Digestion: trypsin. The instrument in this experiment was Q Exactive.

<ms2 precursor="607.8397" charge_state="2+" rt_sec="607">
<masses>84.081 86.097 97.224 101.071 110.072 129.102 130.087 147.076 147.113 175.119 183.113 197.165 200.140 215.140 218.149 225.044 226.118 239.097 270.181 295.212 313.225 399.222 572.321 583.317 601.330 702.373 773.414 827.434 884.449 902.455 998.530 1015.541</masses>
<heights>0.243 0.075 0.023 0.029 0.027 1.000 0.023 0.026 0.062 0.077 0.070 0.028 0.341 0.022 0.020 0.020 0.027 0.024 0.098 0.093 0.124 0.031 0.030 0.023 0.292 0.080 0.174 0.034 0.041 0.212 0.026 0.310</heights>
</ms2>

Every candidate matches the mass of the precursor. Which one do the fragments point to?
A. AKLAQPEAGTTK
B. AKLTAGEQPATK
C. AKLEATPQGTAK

Candidate C. b and y ions that find a matching peak: 6 for A, 6 for B and 10 for C.

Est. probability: 99%
Peak annotations: [(147.113, "y1+"), (218.149, "y2+"), (601.330, "y6+"), (702.373, "y7+"), (773.414, "y8+"), (902.455, "y9+"), (1015.541, "y10+"), (572.321, "y11++"), (200.140, "b2+"), (313.225, "b3+"), (129.102, "y1-H2O+"), (130.087, "y1-NH3+"), (583.317, "y6-H2O+"), (884.449, "y9-H2O+"), (183.113, "b2-NH3+"), (295.212, "b3-H2O+"), (226.118, "int(PQ)"), (84.081, "immonium K-NH3"), (86.097, "immonium L/I"), (101.071, "immonium Q")]